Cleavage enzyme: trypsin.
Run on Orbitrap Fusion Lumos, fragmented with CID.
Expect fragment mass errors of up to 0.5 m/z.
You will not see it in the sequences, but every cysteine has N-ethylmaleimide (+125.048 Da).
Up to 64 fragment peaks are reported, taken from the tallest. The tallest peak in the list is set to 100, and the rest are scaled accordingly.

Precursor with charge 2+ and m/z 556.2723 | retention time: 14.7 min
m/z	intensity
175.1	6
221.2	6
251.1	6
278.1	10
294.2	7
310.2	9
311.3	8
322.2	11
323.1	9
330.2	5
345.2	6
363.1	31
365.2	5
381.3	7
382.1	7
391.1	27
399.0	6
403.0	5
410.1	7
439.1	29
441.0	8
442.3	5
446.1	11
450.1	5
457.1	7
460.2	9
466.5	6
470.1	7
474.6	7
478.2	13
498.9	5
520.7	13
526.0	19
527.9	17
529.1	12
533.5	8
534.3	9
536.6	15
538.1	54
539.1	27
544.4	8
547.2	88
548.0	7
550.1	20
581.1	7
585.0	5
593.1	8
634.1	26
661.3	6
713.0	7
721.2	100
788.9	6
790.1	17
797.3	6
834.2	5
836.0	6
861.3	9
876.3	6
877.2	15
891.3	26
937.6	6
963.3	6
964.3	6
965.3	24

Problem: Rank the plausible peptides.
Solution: GYGISSSGEVR (prob. 99%)

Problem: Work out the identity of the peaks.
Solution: 175.1 y1+; 403.0 y3+; 460.2 y4+; 634.1 y6+; 721.2 y7+; 834.2 y8+; 891.3 y9+; 446.1 y9++; 527.9 y10++; 221.2 b2+; 278.1 b3+; 391.1 b4+; 478.2 b5+; 442.3 y4-H2O+; 363.1 a4+; 450.1 a5+

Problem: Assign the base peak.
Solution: Peak m/z 721.2 -> y7+: the last 7 residues (SSSGEVR), charge 1+.

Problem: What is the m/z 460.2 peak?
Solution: What appears at m/z 460.2 is y4+, namely the last 4 residues (GEVR), charge 1+.